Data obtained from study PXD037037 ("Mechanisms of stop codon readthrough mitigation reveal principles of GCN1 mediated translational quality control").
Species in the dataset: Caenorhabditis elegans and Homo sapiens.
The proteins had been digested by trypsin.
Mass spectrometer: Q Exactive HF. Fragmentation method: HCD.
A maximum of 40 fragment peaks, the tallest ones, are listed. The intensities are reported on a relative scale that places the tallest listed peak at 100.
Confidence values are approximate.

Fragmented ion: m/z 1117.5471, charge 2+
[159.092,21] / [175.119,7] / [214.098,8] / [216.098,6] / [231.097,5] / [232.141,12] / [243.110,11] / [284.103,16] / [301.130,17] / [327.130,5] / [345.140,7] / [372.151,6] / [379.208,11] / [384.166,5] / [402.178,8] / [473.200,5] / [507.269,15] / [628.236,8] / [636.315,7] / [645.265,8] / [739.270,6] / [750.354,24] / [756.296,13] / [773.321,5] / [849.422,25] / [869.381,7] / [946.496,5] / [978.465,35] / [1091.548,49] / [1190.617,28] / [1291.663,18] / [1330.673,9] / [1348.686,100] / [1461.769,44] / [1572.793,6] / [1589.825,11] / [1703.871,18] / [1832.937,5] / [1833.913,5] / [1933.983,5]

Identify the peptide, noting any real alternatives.
- WNTENQLGTVIEVNEQFGR (99%)

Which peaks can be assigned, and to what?
175.119 is y1 +R; 232.141 is y2 +G; 379.208 is y3 +F; 507.269 is y4 +Q; 636.315 is y5 +E; 750.354 is y6 +N; 849.422 is y7 +V; 978.465 is y8 +E; 1091.548 is y9 +I; 1190.617 is y10 +V; 1291.663 is y11 +T; 1348.686 is y12 +G; 1461.769 is y13 +L; 1589.825 is y14 +Q; 1703.871 is y15 +N; 301.130 is b2 +WN; 402.178 is b3 +T; 645.265 is b5 +EN; 773.321 is b6 +Q; 1330.673 is y12-H2O; 1572.793 is y14-NH3; 284.103 is b2-NH3; 384.166 is b3-H2O; 628.236 is b5-NH3; 756.296 is b6-NH3; 869.381 is b7-NH3; 216.098 is NT internal; 231.097 is TE internal; 243.110 is NQ internal; 327.130 is NTE-H2O internal; 345.140 is NTE internal; 372.151 is ENQ internal; 473.200 is TENQ internal; 159.092 is imm. W